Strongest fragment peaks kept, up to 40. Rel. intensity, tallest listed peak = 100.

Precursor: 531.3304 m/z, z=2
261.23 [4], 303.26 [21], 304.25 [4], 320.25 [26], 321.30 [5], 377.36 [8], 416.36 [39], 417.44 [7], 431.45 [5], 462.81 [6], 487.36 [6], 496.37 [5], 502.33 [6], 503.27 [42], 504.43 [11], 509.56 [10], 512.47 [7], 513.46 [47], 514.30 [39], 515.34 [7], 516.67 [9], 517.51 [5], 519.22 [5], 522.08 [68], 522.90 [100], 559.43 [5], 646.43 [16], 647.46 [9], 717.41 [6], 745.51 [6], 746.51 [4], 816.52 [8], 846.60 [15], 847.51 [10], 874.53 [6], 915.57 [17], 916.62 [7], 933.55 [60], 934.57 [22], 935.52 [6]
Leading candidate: KSTVSVTLVK
P(correct): 0.99
Lower-ranked matches: none
Mods: none | Mass error: -2.8 ppm | Intensity explained: 49% | Measured neutral mass: 1060.646 Da | Residues the ladder does not order: V6-L8
Fragment ions: 416.36 = b4+, 417.44 = b4+ 13C, 503.27 = b5+, 504.43 = b5+ 13C, 522.08 = precursor-H2O++, 559.43 = y5+, 646.43 = y6+, 647.46 = y6+ 13C, 745.51 = y7+, 816.52 = b8+, 846.60 = y8+, 847.51 = y8+ 13C, 915.57 = b9+, 933.55 = y9+, 934.57 = y9+ 13C

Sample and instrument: Organisms in this study: Bathymodiolus thermophilus and Bathymodiolus azoricus. Recorded for this sample: material: gill tissue. The peptides result from digestion with trypsin. Fragment tolerance: 0.5 m/z.